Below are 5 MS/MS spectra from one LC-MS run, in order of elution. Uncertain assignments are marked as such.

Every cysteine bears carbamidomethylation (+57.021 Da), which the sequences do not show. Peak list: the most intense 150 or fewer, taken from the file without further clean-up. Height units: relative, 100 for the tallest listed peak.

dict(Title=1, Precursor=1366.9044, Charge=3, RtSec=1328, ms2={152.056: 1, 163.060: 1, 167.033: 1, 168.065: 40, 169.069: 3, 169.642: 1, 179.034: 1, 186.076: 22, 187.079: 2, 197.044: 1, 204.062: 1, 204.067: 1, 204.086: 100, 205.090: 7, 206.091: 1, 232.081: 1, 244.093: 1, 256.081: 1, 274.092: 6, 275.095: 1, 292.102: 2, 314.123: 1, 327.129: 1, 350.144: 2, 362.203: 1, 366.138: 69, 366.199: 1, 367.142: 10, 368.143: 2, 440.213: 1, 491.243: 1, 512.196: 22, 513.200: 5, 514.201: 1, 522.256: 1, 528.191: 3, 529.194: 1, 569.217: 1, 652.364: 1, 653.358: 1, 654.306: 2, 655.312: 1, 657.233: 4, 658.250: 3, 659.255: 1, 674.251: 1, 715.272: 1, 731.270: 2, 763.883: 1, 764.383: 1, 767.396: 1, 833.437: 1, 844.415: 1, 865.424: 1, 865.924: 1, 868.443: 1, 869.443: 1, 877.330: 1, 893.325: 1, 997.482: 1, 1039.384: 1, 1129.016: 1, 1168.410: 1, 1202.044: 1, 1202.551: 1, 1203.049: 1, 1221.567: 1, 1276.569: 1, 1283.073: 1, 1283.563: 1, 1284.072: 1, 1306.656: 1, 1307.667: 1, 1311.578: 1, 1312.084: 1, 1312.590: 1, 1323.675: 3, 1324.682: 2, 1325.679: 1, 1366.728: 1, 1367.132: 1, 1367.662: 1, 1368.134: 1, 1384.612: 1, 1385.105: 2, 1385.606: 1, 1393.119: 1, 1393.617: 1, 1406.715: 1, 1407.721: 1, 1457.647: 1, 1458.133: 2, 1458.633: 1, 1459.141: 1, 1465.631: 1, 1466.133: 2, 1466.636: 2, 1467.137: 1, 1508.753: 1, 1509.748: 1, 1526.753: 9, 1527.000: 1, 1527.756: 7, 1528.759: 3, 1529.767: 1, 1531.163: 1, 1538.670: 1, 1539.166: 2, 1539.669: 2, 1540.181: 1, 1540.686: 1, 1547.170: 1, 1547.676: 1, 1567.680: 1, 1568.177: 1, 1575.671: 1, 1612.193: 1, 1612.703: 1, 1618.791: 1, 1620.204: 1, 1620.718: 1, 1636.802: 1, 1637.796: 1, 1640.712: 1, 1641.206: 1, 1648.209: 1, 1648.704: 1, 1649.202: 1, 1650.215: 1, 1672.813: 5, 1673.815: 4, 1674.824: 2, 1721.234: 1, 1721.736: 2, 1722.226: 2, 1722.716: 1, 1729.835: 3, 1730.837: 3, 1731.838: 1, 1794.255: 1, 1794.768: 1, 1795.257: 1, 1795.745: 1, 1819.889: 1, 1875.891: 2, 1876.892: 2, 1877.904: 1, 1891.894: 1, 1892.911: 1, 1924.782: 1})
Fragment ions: none
First choice: none found
Neutral mass: 4097.691 Da

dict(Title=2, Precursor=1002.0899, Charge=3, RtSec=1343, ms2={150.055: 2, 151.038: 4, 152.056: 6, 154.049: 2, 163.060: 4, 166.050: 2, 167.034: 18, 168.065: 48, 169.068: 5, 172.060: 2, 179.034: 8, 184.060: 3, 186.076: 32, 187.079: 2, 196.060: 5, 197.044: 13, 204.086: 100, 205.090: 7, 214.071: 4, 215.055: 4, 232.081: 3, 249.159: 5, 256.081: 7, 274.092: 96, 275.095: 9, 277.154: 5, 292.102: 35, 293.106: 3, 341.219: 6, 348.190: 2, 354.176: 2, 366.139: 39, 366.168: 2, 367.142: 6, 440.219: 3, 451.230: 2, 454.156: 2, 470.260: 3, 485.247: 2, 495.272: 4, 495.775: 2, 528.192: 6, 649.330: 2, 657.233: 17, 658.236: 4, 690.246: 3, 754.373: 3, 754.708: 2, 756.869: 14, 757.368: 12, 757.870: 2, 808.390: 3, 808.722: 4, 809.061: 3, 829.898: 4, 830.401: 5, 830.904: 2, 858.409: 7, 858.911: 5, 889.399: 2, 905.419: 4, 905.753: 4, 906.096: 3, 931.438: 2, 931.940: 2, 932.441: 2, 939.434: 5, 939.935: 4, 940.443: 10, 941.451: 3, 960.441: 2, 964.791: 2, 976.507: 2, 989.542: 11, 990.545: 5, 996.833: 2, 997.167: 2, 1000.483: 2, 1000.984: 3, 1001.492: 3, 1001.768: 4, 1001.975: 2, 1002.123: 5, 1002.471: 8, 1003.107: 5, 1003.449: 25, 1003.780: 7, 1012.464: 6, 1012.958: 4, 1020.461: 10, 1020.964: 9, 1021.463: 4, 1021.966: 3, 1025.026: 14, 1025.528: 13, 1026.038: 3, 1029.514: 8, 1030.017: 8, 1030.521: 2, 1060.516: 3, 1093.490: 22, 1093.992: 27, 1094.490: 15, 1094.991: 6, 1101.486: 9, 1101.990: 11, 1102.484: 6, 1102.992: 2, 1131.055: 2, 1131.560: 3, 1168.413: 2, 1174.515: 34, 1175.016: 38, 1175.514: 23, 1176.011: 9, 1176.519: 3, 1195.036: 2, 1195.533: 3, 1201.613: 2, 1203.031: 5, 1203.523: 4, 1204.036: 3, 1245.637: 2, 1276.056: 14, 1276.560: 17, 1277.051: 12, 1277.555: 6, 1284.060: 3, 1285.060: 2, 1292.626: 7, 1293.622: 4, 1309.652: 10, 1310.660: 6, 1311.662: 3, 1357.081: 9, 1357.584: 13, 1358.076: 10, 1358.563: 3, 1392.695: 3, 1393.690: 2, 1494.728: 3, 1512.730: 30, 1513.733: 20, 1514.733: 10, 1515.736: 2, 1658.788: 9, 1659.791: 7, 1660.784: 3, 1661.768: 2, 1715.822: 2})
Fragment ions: y3 +SNK at 348.190, y4 +H at 485.247, b2 +YL at 277.154, b3 +Y at 440.219, b7-NH3 at 808.390, a2 at 249.159, oxonium HexNAc-2H2O at 168.065, oxonium HexNAc-H2O at 186.076, oxonium HexNAc at 204.086, oxonium NeuAc-H2O at 274.092, oxonium NeuAc at 292.102, oxonium HexHexNAc at 366.139, oxonium Hex2HexNAc at 528.192, oxonium HexHexNAcNeuAc at 657.233, Y1(2+) at 756.869, Y1+Fuc(2+) at 829.898, Y2(2+) at 858.409, Y2+Fuc(2+) at 931.438, Y3(2+) at 939.434, Y4(2+) at 1020.461, Y5(2+) at 1101.486, Y0 at 1309.652, Y1 at 1512.730, Y1+Fuc at 1658.788, Y2 at 1715.822, oxonium HexNAc-2H2O iso1 at 169.068, oxonium HexNAc-H2O iso1 at 187.079, oxonium HexNAc iso1 at 205.090, oxonium NeuAc-H2O iso1 at 275.095, oxonium NeuAc iso1 at 293.106, oxonium HexHexNAc iso1 at 367.142, oxonium HexHexNAcNeuAc iso1 at 658.236, Y1(2+) iso1 at 757.368, Y1(2+) iso2 at 757.870, Y1+Fuc(2+) iso1 at 830.401, Y1+Fuc(2+) iso2 at 830.904, Y2(2+) iso1 at 858.911, Y2+Fuc(2+) iso1 at 931.940, Y2+Fuc(2+) iso2 at 932.441, Y3(2+) iso1 at 939.935, Y4(2+) iso1 at 1020.964, Y4(2+) iso2 at 1021.463, Y4(2+) iso3 at 1021.966, Y5(2+) iso1 at 1101.990, Y5(2+) iso2 at 1102.484, Y5(2+) iso3 at 1102.992, Y0 iso1 at 1310.660, Y0 iso2 at 1311.662, Y1 iso1 at 1513.733, Y1 iso2 at 1514.733, Y1 iso3 at 1515.736, Y1+Fuc iso1 at 1659.791, Y1+Fuc iso2 at 1660.784
First choice: YLYLASN(HexNAc3Hex4Fuc1NeuAc1)HSNK (0.90)
Chemical formula: C124H194N20O65
Share of listed intensity explained: 51%
Neutral mass: 3003.248 Da
Order not fixed by the main ion series: Y1-L2, L4-N7, S9-K11

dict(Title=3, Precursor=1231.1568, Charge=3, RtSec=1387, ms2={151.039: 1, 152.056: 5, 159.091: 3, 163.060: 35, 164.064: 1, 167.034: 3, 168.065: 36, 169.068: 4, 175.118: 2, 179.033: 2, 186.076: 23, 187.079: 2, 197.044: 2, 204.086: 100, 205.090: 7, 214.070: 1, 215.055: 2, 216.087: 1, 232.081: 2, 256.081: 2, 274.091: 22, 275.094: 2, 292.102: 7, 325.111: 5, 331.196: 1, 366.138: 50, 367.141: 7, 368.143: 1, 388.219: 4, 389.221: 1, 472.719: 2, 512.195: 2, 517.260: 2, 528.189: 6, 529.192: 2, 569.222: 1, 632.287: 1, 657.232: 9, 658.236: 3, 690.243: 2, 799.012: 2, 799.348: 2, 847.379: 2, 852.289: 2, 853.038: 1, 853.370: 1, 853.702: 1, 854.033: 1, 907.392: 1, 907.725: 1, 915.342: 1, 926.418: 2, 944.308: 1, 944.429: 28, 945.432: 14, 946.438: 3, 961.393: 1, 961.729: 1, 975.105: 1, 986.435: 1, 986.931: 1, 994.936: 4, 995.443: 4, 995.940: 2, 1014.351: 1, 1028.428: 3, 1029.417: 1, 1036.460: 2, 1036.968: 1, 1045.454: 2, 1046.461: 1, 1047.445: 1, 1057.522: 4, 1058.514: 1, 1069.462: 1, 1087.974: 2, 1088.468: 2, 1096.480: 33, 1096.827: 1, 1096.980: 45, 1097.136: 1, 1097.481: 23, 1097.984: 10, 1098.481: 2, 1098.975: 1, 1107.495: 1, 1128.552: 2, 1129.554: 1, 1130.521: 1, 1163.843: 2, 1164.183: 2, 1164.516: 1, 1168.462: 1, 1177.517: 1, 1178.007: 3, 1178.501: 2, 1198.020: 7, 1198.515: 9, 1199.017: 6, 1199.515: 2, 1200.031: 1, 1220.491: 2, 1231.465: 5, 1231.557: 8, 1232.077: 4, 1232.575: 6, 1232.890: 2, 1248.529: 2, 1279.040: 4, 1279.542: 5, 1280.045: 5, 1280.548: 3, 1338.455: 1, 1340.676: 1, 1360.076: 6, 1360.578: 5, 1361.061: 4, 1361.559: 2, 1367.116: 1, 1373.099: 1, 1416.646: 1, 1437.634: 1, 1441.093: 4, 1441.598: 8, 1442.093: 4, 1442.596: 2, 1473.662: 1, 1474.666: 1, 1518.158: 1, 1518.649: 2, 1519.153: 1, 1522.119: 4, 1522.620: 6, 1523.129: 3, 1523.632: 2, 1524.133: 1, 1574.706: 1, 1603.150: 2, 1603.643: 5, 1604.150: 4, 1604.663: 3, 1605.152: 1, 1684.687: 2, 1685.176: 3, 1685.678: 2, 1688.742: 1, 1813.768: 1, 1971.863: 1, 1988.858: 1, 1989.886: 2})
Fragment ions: y3 +PSK at 331.196, y4 +G at 388.219, y5 +E at 517.260, y6 +D at 632.287, y8 +SQ at 847.379, y9 +P at 944.429, y9(2+) at 472.719, y10 +L at 1057.522, y11 +A at 1128.552, y13 +CQ at 1416.646, y14 +G at 1473.662, y15 +T at 1574.706, y16 +N at 1688.742, b9 at 1045.454, y9-H2O at 926.418, b8-NH3 at 915.342, b9-NH3 at 1028.428, oxonium HexNAc-2H2O at 168.065, oxonium HexNAc-H2O at 186.076, oxonium HexNAc at 204.086, oxonium HexHexNAc at 366.138, oxonium Hex2HexNAc at 528.189, Y2(3+) at 799.012, Y3(3+) at 853.038, Y0(2+) at 994.936, Y1(2+) at 1096.480, Y2(2+) at 1198.020, Y3(2+) at 1279.040, Y4(2+) at 1360.076, Y5(2+) at 1441.093, Y0 at 1988.858, immonium W at 159.091, oxonium HexNAc-2H2O iso1 at 169.068, oxonium HexNAc-H2O iso1 at 187.079, oxonium HexNAc iso1 at 205.090, oxonium HexHexNAc iso1 at 367.141, oxonium HexHexNAc iso2 at 368.143, y4 iso1 at 389.221, oxonium Hex2HexNAc iso1 at 529.192, Y2(3+) iso1 at 799.348, Y3(3+) iso1 at 853.370, Y3(3+) iso2 at 853.702, Y3(3+) iso3 at 854.033, y9 iso1 at 945.432, y9 iso2 at 946.438, Y0(2+) iso1 at 995.443, Y0(2+) iso2 at 995.940, b9 iso1 at 1046.461, Y1(2+) iso1 at 1096.980, Y1(2+) iso2 at 1097.481, Y1(2+) iso3 at 1097.984, y11 iso1 at 1129.554, Y2(2+) iso1 at 1198.515, Y2(2+) iso2 at 1199.017, Y2(2+) iso3 at 1199.515, Y3(2+) iso1 at 1279.542, Y3(2+) iso2 at 1280.045, Y3(2+) iso3 at 1280.548, Y4(2+) iso1 at 1360.578, Y5(2+) iso1 at 1441.598, Y5(2+) iso2 at 1442.093, Y5(2+) iso3 at 1442.596, y14 iso1 at 1474.666
First choice: WNNTGCQALPSQDEGPSK, glycosylated (about 1703 Da of glycan, composition uncertain) (0.90)
Neutral mass: 3690.449 Da

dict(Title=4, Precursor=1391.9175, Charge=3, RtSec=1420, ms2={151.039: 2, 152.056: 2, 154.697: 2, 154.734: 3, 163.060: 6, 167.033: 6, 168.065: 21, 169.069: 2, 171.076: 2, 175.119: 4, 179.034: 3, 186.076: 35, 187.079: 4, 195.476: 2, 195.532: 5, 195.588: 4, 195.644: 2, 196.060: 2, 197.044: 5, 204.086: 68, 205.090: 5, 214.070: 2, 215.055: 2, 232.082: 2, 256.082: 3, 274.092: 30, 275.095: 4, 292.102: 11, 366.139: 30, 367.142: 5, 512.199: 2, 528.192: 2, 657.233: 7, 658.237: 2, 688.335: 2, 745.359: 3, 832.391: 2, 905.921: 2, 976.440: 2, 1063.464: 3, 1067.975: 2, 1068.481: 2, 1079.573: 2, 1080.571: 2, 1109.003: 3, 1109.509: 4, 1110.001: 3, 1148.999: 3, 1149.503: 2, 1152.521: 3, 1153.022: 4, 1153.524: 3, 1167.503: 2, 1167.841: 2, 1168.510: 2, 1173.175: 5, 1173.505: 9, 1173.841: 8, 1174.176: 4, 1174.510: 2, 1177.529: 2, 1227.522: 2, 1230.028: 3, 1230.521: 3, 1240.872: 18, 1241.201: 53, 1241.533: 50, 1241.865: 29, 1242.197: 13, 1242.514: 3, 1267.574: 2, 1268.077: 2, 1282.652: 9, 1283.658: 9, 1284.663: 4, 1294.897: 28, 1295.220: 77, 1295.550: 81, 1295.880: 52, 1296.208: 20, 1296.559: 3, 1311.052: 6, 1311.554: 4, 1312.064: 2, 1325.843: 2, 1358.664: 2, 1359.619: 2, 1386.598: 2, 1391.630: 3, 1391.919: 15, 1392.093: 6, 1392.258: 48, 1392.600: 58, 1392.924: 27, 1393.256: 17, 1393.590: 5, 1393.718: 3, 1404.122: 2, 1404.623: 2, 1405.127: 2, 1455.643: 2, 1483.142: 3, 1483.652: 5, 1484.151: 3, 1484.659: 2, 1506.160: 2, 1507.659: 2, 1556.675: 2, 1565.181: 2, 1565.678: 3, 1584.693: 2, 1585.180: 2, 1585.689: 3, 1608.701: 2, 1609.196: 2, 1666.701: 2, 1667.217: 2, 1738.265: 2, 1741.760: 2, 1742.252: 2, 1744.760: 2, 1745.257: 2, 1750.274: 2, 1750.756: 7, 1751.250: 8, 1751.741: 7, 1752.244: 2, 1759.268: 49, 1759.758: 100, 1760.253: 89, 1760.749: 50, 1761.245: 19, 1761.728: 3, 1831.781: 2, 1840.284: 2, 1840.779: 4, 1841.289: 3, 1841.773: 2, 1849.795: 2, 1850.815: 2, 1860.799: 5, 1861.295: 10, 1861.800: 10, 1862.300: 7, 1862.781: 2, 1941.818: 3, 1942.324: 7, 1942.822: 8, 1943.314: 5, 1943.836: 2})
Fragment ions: y1 +R at 175.119, y7 at 688.335, y8 +G at 745.359, y9 +S at 832.391, y11 +GS at 976.440, y12 +S at 1063.464, y13 +N at 1177.529, y16 +GSW at 1507.659, y20 at 1849.795, y23(2+) +PRN at 1109.003, y24(2+) +S at 1152.521, y26(2+) +TE at 1267.574, y29(2+) +GSE at 1404.122, y31(2+) +GT at 1483.142, y20-H2O at 1831.781, oxonium HexNAc-2H2O at 168.065, oxonium HexNAc-H2O at 186.076, oxonium HexNAc at 204.086, oxonium NeuAc-H2O at 274.092, oxonium NeuAc at 292.102, oxonium HexHexNAc at 366.139, oxonium HexHexNAcNeuAc at 657.233, Y0(3+) at 1173.175, Y1(3+) at 1240.872, Y0(2+) at 1759.268, Y1(2+) at 1860.799, prec(3+) at 1391.919, oxonium HexNAc-2H2O iso1 at 169.069, oxonium HexNAc-H2O iso1 at 187.079, oxonium HexNAc iso1 at 205.090, oxonium NeuAc-H2O iso1 at 275.095, oxonium HexHexNAc iso1 at 367.142, oxonium HexHexNAcNeuAc iso1 at 658.237, y23(2+) iso1 at 1109.509, y23(2+) iso2 at 1110.001, y24(2+) iso1 at 1153.022, y24(2+) iso2 at 1153.524, Y0(3+) iso1 at 1173.505, Y0(3+) iso2 at 1173.841, Y0(3+) iso3 at 1174.176, Y1(3+) iso1 at 1241.201, Y1(3+) iso2 at 1241.533, Y1(3+) iso3 at 1241.865, y26(2+) iso1 at 1268.077, prec(3+) iso1 at 1392.258, prec(3+) iso2 at 1392.600, prec(3+) iso3 at 1392.924, y29(2+) iso1 at 1404.623, y29(2+) iso2 at 1405.127, y31(2+) iso1 at 1483.652, y31(2+) iso2 at 1484.151, y31(2+) iso3 at 1484.659, Y0(2+) iso1 at 1759.758, Y0(2+) iso2 at 1760.253, Y0(2+) iso3 at 1760.749, Y1(2+) iso1 at 1861.295, Y1(2+) iso2 at 1861.800, Y1(2+) iso3 at 1862.300
First choice: GGSTSYGTGSETESPRNPSSAGSWNSGSSGPGSTGNR and O-linked sugar of composition HexNAc1Hex1NeuAc1 (+656.228 Da), position not fixed by the fragments (0.90)
Neutral mass: 4172.731 Da

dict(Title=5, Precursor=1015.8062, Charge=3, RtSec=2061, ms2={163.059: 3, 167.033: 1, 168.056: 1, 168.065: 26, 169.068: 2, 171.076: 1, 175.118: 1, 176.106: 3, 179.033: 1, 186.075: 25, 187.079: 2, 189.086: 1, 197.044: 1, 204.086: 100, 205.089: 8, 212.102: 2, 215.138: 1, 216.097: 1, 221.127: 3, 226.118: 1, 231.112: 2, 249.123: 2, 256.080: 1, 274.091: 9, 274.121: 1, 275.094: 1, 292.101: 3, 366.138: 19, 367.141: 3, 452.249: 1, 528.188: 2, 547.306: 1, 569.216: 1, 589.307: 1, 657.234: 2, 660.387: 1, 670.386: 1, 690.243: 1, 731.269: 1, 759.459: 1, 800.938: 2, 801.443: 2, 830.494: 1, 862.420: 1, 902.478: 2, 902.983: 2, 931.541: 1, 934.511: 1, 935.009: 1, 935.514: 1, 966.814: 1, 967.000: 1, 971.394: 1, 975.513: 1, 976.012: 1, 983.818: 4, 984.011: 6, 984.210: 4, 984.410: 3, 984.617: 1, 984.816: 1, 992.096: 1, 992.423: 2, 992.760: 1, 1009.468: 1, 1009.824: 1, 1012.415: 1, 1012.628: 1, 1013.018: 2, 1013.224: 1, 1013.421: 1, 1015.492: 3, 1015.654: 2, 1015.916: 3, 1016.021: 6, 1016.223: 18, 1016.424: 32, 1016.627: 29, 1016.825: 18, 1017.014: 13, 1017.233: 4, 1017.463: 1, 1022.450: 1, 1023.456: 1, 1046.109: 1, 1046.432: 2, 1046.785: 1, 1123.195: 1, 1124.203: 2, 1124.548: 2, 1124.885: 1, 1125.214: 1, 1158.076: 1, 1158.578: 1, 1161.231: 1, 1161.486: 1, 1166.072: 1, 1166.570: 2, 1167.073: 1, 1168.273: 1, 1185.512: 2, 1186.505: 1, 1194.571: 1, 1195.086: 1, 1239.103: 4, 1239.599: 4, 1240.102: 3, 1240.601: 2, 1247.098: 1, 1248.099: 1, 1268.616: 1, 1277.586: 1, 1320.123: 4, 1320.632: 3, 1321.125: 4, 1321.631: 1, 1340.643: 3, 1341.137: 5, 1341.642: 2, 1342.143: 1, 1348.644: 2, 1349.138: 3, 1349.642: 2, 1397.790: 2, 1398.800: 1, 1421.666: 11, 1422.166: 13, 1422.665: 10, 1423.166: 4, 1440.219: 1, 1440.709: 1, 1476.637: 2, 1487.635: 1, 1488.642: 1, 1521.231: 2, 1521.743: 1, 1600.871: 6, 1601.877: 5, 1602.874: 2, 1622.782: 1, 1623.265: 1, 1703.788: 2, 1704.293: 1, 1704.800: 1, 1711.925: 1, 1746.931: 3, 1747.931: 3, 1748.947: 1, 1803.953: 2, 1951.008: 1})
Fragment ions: none
First choice: unidentified
Neutral mass: 3044.397 Da

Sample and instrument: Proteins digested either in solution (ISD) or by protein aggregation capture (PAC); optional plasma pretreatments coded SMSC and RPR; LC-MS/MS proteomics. Proteolysis was carried out with trypsin. Fragmentation technique: HCD.